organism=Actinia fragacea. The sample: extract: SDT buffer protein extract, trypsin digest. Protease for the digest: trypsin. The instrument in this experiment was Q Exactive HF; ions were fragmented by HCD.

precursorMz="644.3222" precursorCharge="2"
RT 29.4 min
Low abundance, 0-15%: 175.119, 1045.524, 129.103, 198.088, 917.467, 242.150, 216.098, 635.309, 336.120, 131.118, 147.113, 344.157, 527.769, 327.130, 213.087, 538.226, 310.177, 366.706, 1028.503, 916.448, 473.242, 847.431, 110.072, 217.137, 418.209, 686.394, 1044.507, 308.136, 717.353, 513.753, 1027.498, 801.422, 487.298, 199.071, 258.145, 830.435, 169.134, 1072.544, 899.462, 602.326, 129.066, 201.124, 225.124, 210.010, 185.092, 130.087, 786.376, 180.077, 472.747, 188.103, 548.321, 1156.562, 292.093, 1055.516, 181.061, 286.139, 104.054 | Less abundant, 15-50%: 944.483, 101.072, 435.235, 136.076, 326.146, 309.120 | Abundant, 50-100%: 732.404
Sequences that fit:
1. QSQPDPSIPYR: 99%
PTMs: none | Molecular formula: C56H86N16O19 | Calculated monoisotopic mass: 1286.6255 Da | Mass error: +3.4 ppm | Intensity explained: 61% | Bonds covered: 7 of 10 | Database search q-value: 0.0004
Peak annotations: a1 = 101.072, immonium Y = 136.076, y1 = 175.119, internal PS = 185.092, a2 = 188.103, b2-H2O = 198.088, b2-NH3 = 199.071, internal SI = 201.124, internal PD = 213.087, b2 = 216.098, b3-H2O = 326.146, b3-NH3 = 327.130, b3 = 344.157, y6²⁺ = 366.706, y3-NH3 = 418.209, y3 = 435.235, y8²⁺ = 472.747, y9-H2O²⁺ = 527.769, b5-H2O = 538.226, y4 = 548.321, y6 = 732.404, y7 = 847.431, y8 = 944.483, y9-NH3 = 1055.516, y9 = 1072.544